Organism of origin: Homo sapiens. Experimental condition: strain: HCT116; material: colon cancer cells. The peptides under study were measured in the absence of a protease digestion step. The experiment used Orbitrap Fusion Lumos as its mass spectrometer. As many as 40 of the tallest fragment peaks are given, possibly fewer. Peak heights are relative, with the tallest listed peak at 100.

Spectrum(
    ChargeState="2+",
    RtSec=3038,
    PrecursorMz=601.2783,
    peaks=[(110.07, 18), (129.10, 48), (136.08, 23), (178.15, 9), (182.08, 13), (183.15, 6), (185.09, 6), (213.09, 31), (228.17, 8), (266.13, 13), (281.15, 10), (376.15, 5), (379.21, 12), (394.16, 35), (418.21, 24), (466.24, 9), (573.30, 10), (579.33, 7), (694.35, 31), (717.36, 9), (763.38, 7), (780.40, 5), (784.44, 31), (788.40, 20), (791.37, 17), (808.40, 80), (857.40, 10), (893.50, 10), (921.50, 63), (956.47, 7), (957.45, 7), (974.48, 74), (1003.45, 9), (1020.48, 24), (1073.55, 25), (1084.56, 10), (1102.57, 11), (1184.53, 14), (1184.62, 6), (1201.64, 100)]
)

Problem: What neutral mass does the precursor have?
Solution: 1200.542 Da. Working: subtract the proton mass 1.00728 from the m/z, then multiply by 2.

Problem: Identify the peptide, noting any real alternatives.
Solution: HQISLDNPDY
Confidence: 0.99

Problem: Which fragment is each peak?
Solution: [(808.40, "b7"), (394.16, "y3"), (694.35, "b6"), (1020.48, "b9"), (136.08, "imm Y"), (110.07, "imm H"), (791.37, "b7-NH3"), (266.13, "b2"), (182.08, "y1"), (379.21, "b3"), (466.24, "b4"), (1003.45, "b9-NH3"), (579.33, "b5"), (376.15, "y3-H2O"), (780.40, "a7")]
Another precursor seems to contribute: KVWAEAVHYV, 2+, precursor 601.32. Ions: b2 228.17, y2 281.15, y3 418.21, y6 717.36, b7 784.44, y7 788.40, b8 921.50, y8 974.48, y9 1073.55, b9 1084.56